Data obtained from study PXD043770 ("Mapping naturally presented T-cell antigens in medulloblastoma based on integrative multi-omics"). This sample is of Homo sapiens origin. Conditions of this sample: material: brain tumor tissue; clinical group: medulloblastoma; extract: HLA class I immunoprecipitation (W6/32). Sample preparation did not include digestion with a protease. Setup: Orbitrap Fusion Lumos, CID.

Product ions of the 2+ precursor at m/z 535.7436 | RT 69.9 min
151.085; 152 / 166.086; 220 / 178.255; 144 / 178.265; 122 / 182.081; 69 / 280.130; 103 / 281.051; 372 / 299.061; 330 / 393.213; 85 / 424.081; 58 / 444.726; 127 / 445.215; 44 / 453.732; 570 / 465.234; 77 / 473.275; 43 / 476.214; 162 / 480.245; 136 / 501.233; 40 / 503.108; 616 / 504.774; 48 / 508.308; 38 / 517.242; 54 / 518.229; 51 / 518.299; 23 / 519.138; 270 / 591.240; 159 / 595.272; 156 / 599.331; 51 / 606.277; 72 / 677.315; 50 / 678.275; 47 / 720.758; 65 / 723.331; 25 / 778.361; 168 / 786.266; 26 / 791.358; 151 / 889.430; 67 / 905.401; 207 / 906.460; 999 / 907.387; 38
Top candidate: AEFQDSLNF
Confidence: 99%
Not ruled out: none
Modified residues: none | Chemical formula: C48H67N11O17 | Calculated monoisotopic mass: 1069.4716 Da | Mass error: +0.9 ppm | Share of listed intensity explained: 23% | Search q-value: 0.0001 | Source protein: Protein FAM53C (FAM53C, Q9NYF3) | Protein's organism: Homo sapiens | Measured neutral mass: 1069.473 Da
Ion assignments: {"166.086": "y1", "905.401": "b8", "476.214": "b4", "591.240": "b5", "595.272": "y5", "791.358": "b7", "480.245": "y4", "280.130": "y2", "393.213": "y3", "678.275": "b6", "723.331": "y6"}